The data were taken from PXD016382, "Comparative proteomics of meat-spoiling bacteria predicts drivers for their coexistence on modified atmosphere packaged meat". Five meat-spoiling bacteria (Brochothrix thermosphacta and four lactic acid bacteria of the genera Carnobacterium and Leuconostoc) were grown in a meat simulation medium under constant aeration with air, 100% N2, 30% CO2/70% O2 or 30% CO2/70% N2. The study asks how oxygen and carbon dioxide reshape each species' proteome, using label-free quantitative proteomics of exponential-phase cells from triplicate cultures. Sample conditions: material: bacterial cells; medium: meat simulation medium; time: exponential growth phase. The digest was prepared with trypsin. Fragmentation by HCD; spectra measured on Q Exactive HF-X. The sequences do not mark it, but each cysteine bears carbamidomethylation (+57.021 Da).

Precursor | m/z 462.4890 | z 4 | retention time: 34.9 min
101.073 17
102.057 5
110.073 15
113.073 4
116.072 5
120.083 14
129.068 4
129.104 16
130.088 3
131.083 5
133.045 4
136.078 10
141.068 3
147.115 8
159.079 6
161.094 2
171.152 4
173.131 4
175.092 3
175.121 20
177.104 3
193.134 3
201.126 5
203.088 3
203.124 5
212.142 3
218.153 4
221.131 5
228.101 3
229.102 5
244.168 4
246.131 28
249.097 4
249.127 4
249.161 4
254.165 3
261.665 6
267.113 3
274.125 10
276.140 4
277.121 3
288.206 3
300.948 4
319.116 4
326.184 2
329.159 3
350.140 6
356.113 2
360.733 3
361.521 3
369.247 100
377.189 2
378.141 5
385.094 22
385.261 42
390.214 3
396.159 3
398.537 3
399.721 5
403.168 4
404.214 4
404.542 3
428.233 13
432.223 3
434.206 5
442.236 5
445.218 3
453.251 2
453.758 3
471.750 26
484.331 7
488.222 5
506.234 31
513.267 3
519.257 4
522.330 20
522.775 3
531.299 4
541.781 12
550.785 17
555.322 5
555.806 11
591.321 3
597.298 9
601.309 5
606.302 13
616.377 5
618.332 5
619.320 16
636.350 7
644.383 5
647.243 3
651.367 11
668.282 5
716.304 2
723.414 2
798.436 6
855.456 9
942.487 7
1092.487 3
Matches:
* KM(ox)TELQGTSGFEHPIR	0.99
Modified residues: oxidation on M2; Molecular formula: C79H127N23O26S; Intensity explained: 41%; Bonds covered: 13 of 15; Source protein: Glutamyl aminopeptidase (pepA, A0AAW9KAD4); Residues: 11-26; Protein's organism: Carnobacterium maltaromaticum
What each peak is:
| m/z | ion |
|---|---|
| 385.261 | y3 |
| 506.234 | b4 |
| 471.750 | y8++ |
| 175.121 | y1 |
| 101.073 | Q immonium |
| 550.785 | y10++ |
| 619.320 | b5 |
| 110.073 | H immonium |
| 120.083 | F immonium |
| 428.233 | y7++ |
| 606.302 | y11-NH3++ |
| 541.781 | y10-H2O++ |
| 651.367 | y5 |
| 855.456 | y7 |
| 942.487 | y8 |
| 261.665 | y4++ |
| 798.436 | y6 |
| 378.141 | int M(ox)TE |
| 601.309 | b5-H2O |
| 555.322 | b5-CH4SO |
| 399.721 | y6++ |
| 102.057 | E immonium |
| 442.236 | b4-CH4SO |
| 276.140 | b2 |
| 288.206 | y2 |
| 193.134 | y3++ |
| 513.267 | y9-H2O++ |
| 591.321 | a5 |
| 212.142 | b2-CH4SO |
| 377.189 | b3 |
| 326.184 | y5++ |